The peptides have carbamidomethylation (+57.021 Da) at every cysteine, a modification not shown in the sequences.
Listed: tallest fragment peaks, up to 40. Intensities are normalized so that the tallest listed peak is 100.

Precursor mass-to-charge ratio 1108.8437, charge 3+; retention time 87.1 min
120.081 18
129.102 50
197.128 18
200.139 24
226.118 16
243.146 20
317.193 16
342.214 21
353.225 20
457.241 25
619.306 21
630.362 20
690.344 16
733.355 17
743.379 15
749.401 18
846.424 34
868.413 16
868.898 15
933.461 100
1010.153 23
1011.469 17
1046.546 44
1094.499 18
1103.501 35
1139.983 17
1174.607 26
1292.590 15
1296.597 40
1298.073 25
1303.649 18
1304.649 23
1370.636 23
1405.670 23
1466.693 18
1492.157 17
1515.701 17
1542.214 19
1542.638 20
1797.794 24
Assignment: (+43.01)-AKVDEFPLCGHMVSDEYEQLSSEALEAAR
Reliability: 99%
Modifications: carbamylation on the N-terminus | Chemical formula: C141H218N38O51S2 | Calculated monoisotopic mass: 3323.5075 Da | Explained intensity: 57% | Bond coverage: 14 of 28 | From protein: Large ribosomal subunit protein uL16 (RPL10, P27635) | Protein positions: 41-69 | Measured neutral mass: 3323.509 Da | Order not fixed by the main ion series: A1-K2, E5-F6, P7-C9, G10-V13, S14-E16, S22-E23, A24-E26, A27-R29
Ion assignments:
120.08	imm F
226.12	b2-NH3
243.15	b2
317.19	y3
342.21	b3
457.24	b4
630.36	y6
733.36	b6
846.42	y8
933.46	y9
1046.55	y10
1103.50	b9
1139.98	b19++
1174.61	y11
1296.60	y23++
1303.65	y12
1304.65	y12 isotope
1466.69	y13
1492.16	y26++
1797.79	y16

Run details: Source species: Homo sapiens. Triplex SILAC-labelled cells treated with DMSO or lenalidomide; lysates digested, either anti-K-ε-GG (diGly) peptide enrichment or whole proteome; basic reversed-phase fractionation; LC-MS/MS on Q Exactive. Recorded for this sample: extract: whole proteome; method: triplex SILAC (light/medium/heavy), basic reversed-phase fractionation, Q Exactive; silac mix: light DMSO, medium lenalidomide 1 uM, heavy lenalidomide 10 uM; fraction: 01. Digestion was done with trypsin. Precursor fragmentation: HCD.